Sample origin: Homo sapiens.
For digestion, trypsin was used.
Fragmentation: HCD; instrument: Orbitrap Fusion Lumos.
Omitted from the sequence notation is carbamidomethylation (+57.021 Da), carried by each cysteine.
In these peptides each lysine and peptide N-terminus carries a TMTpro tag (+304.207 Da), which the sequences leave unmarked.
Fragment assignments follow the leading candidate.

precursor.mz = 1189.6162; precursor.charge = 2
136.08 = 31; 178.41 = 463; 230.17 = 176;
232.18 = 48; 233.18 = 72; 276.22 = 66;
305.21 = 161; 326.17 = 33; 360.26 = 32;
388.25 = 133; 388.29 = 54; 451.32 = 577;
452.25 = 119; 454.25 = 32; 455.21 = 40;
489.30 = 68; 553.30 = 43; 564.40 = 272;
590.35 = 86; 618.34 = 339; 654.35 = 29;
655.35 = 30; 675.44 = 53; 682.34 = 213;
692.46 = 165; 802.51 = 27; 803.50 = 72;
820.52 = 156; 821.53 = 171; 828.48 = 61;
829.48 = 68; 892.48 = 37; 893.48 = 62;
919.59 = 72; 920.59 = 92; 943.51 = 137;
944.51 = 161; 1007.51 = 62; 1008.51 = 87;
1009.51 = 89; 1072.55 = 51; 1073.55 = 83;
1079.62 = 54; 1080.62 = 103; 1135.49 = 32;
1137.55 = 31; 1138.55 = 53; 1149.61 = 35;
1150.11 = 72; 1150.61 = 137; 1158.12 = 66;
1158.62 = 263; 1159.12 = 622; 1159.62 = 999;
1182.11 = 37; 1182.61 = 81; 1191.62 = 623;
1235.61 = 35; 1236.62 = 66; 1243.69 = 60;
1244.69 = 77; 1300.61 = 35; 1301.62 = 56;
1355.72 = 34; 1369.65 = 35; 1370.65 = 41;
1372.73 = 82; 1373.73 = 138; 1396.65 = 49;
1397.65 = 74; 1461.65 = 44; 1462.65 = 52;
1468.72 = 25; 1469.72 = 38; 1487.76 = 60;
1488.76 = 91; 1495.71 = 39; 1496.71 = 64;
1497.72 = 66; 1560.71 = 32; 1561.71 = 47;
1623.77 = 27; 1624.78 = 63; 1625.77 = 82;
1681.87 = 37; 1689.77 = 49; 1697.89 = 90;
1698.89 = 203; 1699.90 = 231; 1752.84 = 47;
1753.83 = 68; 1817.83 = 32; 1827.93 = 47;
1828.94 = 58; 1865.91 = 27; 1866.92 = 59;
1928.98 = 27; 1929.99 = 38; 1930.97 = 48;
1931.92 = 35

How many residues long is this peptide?
Peptide length = 14 residues.

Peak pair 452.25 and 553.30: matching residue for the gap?
Between the peaks lies a gap of 101.05, matching threonine (T), for which the residue mass is 101.05.

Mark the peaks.
136.08: imm. Y | 305.21: intact tag | 451.32: y1 | 452.25: b1 | 489.30: b2-64 | 553.30: b2 | 564.40: y2 | 618.34: b3-64 | 654.35: a3 | 675.44: y3-17 | 682.34: b3 | 692.46: y3 | 802.51: y4-18 | 803.50: y4-17 | 820.52: y4 | 828.48: b5-64 | 892.48: b5 | 919.59: y5 | 943.51: b6-64 | 944.51: b6-64 M+1 | 1007.51: b6 | 1072.55: b7-64 | 1079.62: y6 | 1235.61: b8-64 | 1469.72: y9-17

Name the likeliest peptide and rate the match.
- M[+15.9949]TEPIDEYCVQQLK [0.99]